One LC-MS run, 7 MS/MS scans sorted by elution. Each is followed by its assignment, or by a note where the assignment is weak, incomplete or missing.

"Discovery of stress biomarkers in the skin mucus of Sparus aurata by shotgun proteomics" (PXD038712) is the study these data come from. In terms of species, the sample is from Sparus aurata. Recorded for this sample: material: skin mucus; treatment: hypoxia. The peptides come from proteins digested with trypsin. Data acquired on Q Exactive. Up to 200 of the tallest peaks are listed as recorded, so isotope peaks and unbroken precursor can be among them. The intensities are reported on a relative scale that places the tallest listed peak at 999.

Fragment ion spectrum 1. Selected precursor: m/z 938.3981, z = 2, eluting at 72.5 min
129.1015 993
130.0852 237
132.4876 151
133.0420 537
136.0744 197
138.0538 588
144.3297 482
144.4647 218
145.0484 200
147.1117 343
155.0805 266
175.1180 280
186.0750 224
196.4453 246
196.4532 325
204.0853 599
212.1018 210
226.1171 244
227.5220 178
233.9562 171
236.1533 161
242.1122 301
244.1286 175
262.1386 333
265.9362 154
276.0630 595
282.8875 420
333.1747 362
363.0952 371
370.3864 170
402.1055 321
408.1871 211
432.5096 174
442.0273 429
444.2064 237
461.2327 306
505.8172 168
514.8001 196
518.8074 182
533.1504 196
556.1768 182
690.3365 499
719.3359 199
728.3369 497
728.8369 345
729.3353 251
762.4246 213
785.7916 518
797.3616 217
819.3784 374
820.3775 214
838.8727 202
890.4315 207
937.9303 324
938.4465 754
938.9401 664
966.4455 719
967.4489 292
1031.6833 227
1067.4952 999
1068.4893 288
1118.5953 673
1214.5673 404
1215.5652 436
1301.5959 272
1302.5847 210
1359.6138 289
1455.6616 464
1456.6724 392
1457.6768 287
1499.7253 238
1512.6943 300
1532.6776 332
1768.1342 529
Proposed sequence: no confident match
Measured neutral mass: 1874.782 Da
Some peaks fit a peptide that may have been co-isolated: C[Carbamidomethyl]DSGPGSFTFETQQADK (2+), giving 147.1117 is y1+ | 262.1386 is y2+ | 276.0630 is b2+ | 333.1747 is y3+ | 363.0952 is b3+ | 461.2327 is y4+ | 1067.4952 is y9+ | 1214.5673 is y10+ | 1301.5959 is y11+ | 1512.6943 is y14+

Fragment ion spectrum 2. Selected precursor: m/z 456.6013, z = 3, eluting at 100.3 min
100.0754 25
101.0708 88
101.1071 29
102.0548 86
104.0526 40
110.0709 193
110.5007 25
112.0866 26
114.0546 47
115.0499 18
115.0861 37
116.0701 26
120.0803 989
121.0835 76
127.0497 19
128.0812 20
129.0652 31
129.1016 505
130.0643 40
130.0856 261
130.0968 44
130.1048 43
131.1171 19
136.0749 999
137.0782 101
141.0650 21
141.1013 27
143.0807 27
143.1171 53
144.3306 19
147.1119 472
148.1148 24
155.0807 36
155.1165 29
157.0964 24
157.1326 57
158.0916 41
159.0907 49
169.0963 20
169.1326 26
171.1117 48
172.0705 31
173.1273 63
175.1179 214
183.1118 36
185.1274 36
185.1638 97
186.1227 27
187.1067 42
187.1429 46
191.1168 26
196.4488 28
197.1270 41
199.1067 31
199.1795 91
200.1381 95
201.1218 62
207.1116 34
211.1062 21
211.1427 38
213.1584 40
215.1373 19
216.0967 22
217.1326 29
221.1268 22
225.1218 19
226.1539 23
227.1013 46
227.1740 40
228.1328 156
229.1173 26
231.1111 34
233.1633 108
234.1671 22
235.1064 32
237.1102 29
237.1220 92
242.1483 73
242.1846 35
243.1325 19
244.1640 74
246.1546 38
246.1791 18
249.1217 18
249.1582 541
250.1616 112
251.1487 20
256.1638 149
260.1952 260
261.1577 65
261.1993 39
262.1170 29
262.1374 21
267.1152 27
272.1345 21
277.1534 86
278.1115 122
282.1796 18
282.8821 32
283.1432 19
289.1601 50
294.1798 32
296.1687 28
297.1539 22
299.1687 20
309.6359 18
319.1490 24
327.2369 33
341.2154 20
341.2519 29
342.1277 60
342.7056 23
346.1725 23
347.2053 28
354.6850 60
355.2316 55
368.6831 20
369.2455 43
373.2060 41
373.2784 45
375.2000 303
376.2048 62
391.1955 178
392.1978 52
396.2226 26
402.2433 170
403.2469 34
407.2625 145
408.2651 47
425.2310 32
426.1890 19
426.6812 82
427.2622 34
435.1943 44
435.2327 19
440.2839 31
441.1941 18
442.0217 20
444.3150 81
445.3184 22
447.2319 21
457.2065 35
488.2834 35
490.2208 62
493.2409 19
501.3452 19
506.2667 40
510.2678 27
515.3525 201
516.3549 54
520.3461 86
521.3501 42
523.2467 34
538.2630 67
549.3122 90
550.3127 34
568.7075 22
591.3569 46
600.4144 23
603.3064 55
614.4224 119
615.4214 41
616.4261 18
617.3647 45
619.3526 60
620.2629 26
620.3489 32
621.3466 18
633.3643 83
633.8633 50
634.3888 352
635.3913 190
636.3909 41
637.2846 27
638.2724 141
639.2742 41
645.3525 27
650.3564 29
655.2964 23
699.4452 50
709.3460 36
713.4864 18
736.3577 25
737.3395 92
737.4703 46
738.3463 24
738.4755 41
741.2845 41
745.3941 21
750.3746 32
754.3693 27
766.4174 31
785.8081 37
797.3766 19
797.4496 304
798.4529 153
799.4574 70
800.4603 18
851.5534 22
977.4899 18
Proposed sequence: QGKPEDVVAALIK
Estimated probability: 95%
Precursor mass error: +0.0 ppm
Matched intensity: 22%
Bond coverage: 7 of 12
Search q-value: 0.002
Taxon: Sparus aurata
Measured neutral mass: 1366.782 Da
Residues whose order the peaks leave open: Q1-D6
Peak assignments: 147.1119 is y1+ | 260.1952 is y2+ | 373.2784 is y3+ | 187.1429 is y3++ | 444.3150 is y4+ | 515.3525 is y5+ | 614.4224 is y6+ | 713.4864 is y7+ | 655.2964 is b6+ | 754.3693 is b7+ | 129.1016 is y1-H2O+ | 130.0856 is y1-NH3+ | 242.1846 is y2-H2O+ | 296.1687 is b3-H2O+ | 297.1539 is b3-NH3+ | 523.2467 is b5-NH3+ | 637.2846 is b6-H2O+ | 638.2724 is b6-NH3+ | 319.1490 is b6-H2O++ | 736.3577 is b7-H2O+ | 737.3395 is b7-NH3+ | 368.6831 is b7-H2O++ | 977.4899 is b10-H2O+ | 101.0708 is a1+ | 158.0916 is a2+ | 101.1071 is imm. K | 102.0548 is imm. E | 148.1148 is y1+ M+1 | 261.1993 is y2+ M+1 | 445.3184 is y4+ M+1 | 516.3549 is y5+ M+1 | 615.4214 is y6+ M+1 | 616.4261 is y6+ M+2 | 639.2742 is b6-NH3+ M+1 | 738.3463 is b7-NH3+ M+1
Looks chimeric with: LYNLFIK (2+), giving 277.1534 is b2+ | 391.1955 is b3+ | 407.2625 is y3+ | 520.3461 is y4+ | 634.3888 is y5+ | 797.4496 is y6+

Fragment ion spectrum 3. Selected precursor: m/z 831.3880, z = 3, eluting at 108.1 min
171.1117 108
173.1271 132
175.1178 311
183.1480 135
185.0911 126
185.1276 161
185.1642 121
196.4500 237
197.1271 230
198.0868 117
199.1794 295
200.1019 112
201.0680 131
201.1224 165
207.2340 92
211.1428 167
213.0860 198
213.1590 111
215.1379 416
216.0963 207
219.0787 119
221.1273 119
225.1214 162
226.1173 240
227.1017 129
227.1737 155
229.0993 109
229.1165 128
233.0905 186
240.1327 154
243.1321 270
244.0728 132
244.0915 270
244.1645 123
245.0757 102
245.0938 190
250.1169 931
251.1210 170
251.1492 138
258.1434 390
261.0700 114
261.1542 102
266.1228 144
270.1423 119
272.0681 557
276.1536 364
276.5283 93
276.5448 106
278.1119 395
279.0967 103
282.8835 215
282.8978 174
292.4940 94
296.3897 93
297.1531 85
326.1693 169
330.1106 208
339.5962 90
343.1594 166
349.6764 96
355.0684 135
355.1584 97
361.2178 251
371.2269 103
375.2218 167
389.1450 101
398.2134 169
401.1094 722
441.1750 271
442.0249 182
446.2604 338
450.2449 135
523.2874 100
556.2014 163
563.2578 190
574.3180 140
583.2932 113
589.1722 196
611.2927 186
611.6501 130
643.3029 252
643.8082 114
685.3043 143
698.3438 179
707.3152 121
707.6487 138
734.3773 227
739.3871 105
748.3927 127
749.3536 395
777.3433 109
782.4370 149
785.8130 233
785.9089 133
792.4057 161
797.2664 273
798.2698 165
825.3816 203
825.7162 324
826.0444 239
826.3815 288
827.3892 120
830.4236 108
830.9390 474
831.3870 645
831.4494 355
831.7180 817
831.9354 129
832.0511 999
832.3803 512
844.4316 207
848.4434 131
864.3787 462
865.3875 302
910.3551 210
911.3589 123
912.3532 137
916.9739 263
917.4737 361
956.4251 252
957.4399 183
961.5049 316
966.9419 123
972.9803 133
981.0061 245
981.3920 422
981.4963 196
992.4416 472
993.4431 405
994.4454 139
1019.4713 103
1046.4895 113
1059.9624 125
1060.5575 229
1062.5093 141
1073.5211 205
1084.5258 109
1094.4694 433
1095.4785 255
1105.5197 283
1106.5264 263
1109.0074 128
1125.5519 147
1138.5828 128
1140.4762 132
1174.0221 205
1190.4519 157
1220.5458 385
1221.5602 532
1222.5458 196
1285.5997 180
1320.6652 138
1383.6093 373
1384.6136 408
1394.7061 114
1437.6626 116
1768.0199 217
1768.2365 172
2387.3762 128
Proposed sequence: unidentified
Measured neutral mass: 2491.142 Da

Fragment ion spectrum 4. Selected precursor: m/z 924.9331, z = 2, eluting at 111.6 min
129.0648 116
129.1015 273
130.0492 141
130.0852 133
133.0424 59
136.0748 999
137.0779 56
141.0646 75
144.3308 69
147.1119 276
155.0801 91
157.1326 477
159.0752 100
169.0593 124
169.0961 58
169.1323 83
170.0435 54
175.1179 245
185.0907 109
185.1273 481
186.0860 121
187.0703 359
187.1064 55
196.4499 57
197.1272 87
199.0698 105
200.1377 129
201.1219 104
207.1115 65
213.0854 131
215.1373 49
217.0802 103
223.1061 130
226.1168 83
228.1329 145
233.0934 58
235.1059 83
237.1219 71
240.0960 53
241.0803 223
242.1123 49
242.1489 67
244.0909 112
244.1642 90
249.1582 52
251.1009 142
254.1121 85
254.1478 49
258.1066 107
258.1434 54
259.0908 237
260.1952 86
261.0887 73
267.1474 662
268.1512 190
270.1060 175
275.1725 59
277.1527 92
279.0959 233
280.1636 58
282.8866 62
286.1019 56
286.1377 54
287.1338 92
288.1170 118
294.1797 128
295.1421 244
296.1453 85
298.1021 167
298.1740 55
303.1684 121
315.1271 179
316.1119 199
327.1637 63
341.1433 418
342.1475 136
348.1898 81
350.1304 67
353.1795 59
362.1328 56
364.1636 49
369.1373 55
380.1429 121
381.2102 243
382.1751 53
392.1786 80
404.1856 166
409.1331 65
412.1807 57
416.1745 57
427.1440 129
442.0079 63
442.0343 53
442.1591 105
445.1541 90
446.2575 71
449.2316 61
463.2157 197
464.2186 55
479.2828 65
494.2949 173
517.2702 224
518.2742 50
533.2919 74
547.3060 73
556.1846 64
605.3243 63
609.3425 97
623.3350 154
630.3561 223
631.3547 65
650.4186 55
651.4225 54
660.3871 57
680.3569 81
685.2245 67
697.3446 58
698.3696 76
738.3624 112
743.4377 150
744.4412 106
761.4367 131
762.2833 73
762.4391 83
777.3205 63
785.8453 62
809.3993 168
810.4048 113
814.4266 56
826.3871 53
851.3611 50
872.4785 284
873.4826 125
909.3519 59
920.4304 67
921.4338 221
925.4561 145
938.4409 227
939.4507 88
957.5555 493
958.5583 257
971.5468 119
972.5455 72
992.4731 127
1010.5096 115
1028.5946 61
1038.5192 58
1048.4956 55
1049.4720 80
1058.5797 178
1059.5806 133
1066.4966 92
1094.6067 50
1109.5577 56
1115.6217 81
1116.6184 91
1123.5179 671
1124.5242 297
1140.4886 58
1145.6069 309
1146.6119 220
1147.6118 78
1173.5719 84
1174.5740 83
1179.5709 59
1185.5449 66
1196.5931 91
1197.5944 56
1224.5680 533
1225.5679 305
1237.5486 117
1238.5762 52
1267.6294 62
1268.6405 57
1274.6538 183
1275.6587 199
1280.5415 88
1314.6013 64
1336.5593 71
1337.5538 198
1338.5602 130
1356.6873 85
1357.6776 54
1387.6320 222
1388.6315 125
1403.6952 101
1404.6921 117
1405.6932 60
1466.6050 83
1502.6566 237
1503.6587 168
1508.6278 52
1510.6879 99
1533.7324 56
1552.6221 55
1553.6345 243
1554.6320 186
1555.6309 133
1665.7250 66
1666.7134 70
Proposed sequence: none found
Measured neutral mass: 1847.852 Da

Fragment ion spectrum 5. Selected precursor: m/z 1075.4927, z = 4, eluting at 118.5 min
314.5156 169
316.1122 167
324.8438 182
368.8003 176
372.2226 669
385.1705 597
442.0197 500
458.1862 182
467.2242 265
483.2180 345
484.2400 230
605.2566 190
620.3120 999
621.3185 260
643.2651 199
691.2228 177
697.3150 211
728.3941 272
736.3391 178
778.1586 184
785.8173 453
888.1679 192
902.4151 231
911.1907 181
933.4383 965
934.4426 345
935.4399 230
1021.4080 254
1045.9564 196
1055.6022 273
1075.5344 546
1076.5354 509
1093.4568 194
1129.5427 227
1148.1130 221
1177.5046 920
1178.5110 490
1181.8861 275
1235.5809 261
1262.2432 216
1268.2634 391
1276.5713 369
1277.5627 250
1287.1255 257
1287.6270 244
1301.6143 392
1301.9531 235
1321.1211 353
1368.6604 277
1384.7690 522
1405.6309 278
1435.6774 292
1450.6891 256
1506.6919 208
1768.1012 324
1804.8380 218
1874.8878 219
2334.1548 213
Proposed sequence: no reliable match
Measured neutral mass: 4297.942 Da

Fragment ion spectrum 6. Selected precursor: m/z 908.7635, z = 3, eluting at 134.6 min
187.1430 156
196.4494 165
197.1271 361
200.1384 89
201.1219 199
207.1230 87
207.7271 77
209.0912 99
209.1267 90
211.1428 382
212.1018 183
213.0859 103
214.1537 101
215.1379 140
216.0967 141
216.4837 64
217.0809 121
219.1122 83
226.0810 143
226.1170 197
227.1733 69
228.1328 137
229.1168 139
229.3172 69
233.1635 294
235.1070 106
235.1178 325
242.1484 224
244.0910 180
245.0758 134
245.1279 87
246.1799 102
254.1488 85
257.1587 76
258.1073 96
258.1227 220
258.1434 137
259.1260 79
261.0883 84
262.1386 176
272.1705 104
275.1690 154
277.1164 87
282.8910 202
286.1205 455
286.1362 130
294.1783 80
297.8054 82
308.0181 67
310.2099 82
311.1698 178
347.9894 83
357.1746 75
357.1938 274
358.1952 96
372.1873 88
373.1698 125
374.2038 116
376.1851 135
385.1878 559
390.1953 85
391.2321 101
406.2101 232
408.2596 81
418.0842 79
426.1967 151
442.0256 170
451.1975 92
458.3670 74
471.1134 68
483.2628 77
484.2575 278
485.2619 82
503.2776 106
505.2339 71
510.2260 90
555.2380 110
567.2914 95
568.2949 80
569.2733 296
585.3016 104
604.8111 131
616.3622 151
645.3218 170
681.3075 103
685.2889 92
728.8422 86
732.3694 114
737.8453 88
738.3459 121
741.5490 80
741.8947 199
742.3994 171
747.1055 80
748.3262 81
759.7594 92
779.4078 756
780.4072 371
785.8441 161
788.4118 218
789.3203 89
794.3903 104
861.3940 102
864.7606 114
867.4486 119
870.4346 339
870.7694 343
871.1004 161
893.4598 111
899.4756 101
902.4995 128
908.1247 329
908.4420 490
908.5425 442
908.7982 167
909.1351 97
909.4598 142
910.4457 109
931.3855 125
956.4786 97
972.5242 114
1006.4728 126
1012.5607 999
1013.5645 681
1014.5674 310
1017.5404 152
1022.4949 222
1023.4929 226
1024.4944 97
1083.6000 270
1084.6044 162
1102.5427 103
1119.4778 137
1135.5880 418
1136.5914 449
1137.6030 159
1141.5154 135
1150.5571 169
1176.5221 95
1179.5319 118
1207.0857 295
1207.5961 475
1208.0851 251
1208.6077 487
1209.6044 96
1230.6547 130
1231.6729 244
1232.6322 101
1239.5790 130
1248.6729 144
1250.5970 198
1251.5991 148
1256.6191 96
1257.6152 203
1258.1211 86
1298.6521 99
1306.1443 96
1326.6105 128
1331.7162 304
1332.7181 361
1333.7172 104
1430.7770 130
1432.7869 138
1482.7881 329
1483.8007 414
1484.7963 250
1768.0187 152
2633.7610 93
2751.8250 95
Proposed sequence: FIDPTATEDENAGLDLNEPLYMQK
Estimated probability: 90%
Precursor mass error: +1.8 ppm
Matched intensity: 13%
Bond coverage: 9 of 23
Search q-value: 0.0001
Taxon: Sparus aurata
Measured neutral mass: 2723.269 Da
Residues whose order the peaks leave open: F1-D3, P4-A6, T7-E10, N11-L14, D15-L16, N17-E18, P19-L20, Q23-K24
Peak assignments: 275.1690 is y2+ | 406.2101 is y3+ | 569.2733 is y4+ | 779.4078 is y6+ | 1022.4949 is y8+ | 1250.5970 is y10+ | 376.1851 is b3+ | 645.3218 is b6+ | 1119.4778 is b10+ | 257.1587 is y2-H2O+ | 258.1434 is y2-NH3+ | 794.3903 is y14-H2O++ | 233.1635 is a2+ | 780.4072 is y6+ M+1 | 1023.4929 is y8+ M+1 | 1024.4944 is y8+ M+2 | 1251.5991 is y10+ M+1
Looks chimeric with: IPVNDEEQTNVPHIYAIGDILQDK (3+), giving 211.1428 is b2+ | 262.1386 is y2+ | 310.2099 is b3+ | 390.1953 is y3+ | 503.2776 is y4+ | 616.3622 is y5+ | 788.4118 is y7+ | 1135.5880 is y10+ | 1239.5790 is b11+ | 1248.6729 is y11+ | 1482.7881 is y13+

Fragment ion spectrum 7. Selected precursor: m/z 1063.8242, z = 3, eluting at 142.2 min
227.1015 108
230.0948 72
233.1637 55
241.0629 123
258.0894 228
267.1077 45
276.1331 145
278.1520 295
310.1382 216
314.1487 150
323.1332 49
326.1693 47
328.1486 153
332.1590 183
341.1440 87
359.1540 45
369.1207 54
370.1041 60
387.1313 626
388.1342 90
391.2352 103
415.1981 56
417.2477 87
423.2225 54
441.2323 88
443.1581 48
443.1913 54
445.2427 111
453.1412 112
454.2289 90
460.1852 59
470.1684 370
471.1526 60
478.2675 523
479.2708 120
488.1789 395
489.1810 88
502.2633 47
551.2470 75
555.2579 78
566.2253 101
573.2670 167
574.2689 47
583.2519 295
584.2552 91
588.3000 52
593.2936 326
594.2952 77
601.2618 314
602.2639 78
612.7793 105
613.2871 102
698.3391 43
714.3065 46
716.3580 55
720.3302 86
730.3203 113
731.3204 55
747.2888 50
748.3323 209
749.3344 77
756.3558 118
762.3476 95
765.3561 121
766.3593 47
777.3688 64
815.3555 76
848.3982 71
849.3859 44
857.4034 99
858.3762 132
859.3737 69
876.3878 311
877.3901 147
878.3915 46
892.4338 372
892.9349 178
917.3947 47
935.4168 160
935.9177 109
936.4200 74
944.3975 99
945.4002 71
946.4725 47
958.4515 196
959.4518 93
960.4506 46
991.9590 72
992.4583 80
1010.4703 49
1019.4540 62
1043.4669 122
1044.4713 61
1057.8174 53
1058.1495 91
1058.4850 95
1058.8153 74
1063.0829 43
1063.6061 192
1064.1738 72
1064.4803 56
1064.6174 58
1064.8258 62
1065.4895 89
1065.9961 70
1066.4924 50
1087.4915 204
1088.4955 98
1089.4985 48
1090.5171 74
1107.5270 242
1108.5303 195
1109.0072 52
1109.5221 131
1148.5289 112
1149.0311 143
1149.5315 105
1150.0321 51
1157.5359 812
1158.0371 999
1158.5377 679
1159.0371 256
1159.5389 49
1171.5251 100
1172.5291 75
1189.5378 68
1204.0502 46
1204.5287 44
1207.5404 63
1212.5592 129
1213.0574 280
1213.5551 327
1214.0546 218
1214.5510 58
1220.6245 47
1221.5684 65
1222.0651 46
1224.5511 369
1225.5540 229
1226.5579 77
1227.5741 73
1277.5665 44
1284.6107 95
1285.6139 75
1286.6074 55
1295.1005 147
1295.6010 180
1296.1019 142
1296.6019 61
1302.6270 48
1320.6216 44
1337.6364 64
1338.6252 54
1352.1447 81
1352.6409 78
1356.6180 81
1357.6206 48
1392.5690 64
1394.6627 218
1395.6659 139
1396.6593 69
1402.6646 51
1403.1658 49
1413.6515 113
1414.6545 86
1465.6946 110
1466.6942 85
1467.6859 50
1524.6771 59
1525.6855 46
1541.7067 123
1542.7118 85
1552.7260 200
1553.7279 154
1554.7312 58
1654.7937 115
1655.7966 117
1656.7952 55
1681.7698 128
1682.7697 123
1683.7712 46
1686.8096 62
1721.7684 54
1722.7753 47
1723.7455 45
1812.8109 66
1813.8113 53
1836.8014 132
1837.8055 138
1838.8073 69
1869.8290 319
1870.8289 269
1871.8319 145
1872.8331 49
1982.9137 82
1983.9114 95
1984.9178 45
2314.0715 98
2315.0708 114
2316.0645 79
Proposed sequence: unknown
Measured neutral mass: 3188.451 Da